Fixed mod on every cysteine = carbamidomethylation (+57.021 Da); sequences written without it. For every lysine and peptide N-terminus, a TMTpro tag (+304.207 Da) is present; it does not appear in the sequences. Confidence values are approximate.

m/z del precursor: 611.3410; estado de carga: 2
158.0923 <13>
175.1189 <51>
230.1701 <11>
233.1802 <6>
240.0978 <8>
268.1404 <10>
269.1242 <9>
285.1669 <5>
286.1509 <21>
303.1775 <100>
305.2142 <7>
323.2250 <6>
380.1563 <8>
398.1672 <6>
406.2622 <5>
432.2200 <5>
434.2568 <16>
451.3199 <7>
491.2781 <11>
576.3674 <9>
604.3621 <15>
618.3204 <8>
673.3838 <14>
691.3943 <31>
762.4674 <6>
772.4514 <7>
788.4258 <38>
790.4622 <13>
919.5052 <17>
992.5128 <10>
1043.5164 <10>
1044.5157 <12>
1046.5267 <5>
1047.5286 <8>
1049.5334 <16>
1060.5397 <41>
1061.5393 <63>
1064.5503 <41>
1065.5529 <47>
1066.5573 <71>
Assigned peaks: {"175.12": "y1+", "303.18": "y2+", "432.22": "y3+", "618.32": "y5+", "788.43": "y7+", "434.26": "b1+", "491.28": "b2+", "604.36": "b3+", "691.39": "b4+", "790.46": "b5+", "919.51": "b6+", "158.09": "y1-NH3+", "285.17": "y2-H2O+", "286.15": "y2-NH3+", "673.38": "b4-H2O+", "772.45": "b5-H2O+", "406.26": "a1+", "576.37": "a3+", "762.47": "a5+", "305.21": "cleaved tag"}
Match: EGLSVEQR (99%)
Modified residues: only the fixed ones
Calculated mass: 1220.6686 Da
Precursor error: -0.9 ppm
Explained intensity: 50%
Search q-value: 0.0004
Species: Rattus norvegicus
Order not shown by the fragments: none

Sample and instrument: Organism(s): Rattus norvegicus. Conditions of this sample: material: whole brain. Proteolysis: trypsin. Acquisition details: instrument Orbitrap Fusion, fragmentation HCD.